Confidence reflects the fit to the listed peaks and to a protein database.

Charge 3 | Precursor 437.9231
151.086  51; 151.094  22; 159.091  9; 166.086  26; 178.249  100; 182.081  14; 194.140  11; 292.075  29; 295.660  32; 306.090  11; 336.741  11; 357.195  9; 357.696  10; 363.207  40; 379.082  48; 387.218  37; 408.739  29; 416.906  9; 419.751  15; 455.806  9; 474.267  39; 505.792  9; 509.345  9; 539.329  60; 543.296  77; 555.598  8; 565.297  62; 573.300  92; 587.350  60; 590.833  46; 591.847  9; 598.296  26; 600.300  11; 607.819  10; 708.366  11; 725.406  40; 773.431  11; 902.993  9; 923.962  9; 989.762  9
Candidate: RTLPAWIREGL
Confidence: 0.90
Mods: none
Calculated monoisotopic mass: 1310.7459 Da
Precursor error: +1.2 ppm
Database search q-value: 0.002
Protein match: Arginine/serine-rich protein PNISR (PNISR, Q8TF01)
Taxon: Homo sapiens
Precursor neutral mass: 1310.747 Da
Assignments:
474.27 → y4
587.35 → y5
773.43 → y6
387.22 → y6^2+
539.33 → b5
725.41 → b6
363.21 → b6^2+
419.75 → b7^2+
590.83 → b10^2+
159.09 → imm. W

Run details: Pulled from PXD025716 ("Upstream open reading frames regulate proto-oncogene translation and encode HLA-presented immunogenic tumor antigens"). Source organism: Homo sapiens. Recorded for this sample: material: CD34-enriched hematopoietic progenitor cells from mobilized blood; clinical group: benign (no hematological malignancy); extract: HLA class I peptides (W6/32 immunoaffinity); method: nano-LC-MS/MS, Orbitrap Fusion Lumos, CID, positive. Protease treatment was omitted before the peptides were measured. The peptide ions were fragmented by CID.